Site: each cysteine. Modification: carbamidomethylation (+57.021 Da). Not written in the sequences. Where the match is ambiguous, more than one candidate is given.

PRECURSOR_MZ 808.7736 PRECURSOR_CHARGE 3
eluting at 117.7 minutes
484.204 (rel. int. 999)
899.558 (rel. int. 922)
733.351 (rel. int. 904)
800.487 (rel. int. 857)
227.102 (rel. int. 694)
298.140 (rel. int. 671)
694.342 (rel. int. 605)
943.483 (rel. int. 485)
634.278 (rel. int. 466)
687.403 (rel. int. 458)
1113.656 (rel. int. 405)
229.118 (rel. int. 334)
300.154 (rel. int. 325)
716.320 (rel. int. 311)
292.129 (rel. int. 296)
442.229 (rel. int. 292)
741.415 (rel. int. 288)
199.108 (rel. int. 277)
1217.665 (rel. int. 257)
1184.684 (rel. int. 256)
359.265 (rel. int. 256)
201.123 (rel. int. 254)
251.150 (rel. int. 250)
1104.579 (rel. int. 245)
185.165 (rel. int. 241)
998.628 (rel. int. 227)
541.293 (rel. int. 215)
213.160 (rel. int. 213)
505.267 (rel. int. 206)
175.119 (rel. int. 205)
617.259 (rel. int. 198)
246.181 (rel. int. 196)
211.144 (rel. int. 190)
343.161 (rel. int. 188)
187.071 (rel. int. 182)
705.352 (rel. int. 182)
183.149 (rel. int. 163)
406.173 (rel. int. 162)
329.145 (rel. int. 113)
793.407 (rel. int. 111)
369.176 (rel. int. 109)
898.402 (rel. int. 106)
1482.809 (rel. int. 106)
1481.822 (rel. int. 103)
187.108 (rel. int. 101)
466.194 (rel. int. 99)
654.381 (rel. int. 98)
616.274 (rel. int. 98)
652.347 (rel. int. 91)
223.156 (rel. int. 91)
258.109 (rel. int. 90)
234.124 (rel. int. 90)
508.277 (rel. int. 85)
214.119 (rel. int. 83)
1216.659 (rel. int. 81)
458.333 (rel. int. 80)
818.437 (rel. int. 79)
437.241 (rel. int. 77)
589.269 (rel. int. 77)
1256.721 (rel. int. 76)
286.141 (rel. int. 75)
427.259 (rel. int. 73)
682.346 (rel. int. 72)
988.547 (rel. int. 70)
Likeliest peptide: VEYQNVPLPEAADVVINDVLVK - 99%
PTMs: none
Elemental formula: C110H178N26O35
Monoisotopic mass: 2423.2948 Da
Share of listed intensity explained: 77%
Backbone bonds with an ion: 13 of 21
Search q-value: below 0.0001
Precursor neutral mass: 2423.299 Da
Stretches of unproven order: V1-E2, Y3-N5, P7-L8, P9-A11, N17-D18, V21-K22
Explained peaks:
183.149: internal-PL-CO
185.165: internal-VI-CO
187.071: internal-AD
199.108: internal-PE-CO
201.123: a2+
211.144: internal-PL
213.160: internal-VI
214.119: internal-NV
227.102: internal-PE
229.118: b2+
246.181: y2+
258.109: internal-AAD
286.141: internal-ADV
292.129: internal-YQ
298.140: internal-PEA
329.145: internal-NDV
343.161: internal-IND
359.265: y3+
369.176: internal-PEAA
406.173: internal-YQN
437.241: internal-PLPE
442.229: internal-VIND
458.333: y4+
484.204: internal-PEAAD
508.277: internal-PLPEA
616.274: b5-H2O+
617.259: b5-NH3+
634.278: b5+
687.403: y6+
705.352: a6+
716.320: b6-NH3+
733.351: b6+
741.415: y14++
800.487: y7+
899.558: y8+
943.483: b8+
998.628: y9+
1113.656: y10+
1184.684: y11+
1481.822: y14+

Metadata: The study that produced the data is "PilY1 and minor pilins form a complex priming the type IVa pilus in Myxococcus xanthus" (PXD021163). Sampled organism(s): Myxococcus xanthus DK 1622. Conditions of this sample: strain: DK1622 derivative. Digest: trypsin. Instrument of acquisition: Q Exactive.